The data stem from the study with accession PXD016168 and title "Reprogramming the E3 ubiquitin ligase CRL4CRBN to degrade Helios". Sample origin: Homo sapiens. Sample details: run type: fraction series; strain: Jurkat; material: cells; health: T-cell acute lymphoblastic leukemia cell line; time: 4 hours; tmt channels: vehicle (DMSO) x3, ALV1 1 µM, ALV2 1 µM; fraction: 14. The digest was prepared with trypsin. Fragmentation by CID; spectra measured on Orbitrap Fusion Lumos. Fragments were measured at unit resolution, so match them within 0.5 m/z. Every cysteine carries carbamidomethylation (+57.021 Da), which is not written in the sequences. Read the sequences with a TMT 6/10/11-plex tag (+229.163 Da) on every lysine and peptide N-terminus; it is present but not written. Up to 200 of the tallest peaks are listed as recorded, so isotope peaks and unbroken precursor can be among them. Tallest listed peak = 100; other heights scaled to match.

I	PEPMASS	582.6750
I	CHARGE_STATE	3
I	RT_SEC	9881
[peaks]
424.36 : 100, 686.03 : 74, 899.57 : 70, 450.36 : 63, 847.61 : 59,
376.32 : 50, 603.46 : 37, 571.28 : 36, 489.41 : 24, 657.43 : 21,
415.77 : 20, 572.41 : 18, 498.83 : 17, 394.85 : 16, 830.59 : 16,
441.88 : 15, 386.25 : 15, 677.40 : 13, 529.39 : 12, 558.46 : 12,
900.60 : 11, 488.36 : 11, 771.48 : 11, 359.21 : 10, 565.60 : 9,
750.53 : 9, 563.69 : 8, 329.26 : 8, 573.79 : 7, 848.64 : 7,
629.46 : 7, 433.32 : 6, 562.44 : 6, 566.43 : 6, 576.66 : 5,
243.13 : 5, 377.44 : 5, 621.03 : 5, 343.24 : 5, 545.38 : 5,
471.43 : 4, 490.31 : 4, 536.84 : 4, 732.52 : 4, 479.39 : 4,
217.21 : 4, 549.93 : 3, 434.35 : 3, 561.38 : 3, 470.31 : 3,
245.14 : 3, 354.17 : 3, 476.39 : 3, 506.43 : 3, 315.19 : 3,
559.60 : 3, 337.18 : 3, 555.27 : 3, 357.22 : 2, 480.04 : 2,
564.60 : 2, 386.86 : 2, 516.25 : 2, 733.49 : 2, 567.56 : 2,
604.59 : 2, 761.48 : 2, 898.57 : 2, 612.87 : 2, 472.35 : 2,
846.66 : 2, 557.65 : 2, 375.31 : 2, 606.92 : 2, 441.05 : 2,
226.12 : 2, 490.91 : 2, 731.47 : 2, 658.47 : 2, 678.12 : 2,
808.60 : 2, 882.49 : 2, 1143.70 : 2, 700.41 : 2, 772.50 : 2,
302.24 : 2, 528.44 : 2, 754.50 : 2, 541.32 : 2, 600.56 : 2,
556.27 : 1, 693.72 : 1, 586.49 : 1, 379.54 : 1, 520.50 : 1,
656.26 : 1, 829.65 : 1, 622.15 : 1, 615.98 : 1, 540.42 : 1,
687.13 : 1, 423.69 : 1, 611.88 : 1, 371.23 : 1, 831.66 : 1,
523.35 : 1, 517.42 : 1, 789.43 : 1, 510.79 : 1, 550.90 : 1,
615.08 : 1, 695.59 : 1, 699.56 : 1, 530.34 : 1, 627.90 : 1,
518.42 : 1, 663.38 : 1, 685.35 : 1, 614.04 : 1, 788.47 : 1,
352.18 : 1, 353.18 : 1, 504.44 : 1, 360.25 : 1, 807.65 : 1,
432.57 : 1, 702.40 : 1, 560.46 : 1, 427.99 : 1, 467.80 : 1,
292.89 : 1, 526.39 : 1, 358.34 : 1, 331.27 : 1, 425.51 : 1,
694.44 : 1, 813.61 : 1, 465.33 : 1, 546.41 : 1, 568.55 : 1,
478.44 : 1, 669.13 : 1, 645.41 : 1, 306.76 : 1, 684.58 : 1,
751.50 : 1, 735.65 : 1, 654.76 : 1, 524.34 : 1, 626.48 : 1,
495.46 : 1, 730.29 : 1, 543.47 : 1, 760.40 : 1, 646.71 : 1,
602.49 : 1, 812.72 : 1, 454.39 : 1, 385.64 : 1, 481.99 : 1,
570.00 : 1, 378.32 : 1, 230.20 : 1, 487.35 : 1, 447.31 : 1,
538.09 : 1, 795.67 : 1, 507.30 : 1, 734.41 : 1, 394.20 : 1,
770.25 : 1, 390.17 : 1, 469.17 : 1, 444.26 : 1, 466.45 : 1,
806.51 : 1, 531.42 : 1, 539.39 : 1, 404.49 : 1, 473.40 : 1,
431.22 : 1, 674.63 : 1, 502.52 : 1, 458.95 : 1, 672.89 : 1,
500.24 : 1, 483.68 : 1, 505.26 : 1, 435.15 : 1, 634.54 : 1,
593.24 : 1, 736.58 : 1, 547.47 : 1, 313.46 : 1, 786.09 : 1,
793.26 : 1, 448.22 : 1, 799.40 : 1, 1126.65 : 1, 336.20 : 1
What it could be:
* IWQNQPFNLK - secure
Mods: only the fixed ones | Molecular formula: C77[13C]8H130N18[15N]2O19 | Precursor mass error: +0.1 ppm | Protein: Protein ecdysoneless homolog (ECD, O95905) | Observed mass: 1745.003 Da
Matched peaks: 376.32 = y1; 489.41 = y2; 603.46 = y3; 750.53 = y4; 847.61 = y5; 424.36 = y5++; 488.36 = y6++; 545.38 = y7++; 343.24 = b1; 529.39 = b2; 657.43 = b3; 329.26 = b3++; 771.48 = b4; 386.25 = b4++; 899.57 = b5; 450.36 = b5++; 498.83 = b6++; 686.03 = b9++; 359.21 = y1-NH3; 471.43 = y2-H2O; 732.52 = y4-H2O; 360.25 = y1-NH3 isotope; 377.44 = y1 isotope; 490.31 = y2 isotope; 530.34 = b2 isotope; 604.59 = y3 isotope; 658.47 = b3 isotope; 751.50 = y4 isotope; 772.50 = b4 isotope; 848.64 = y5 isotope; 900.60 = b5 isotope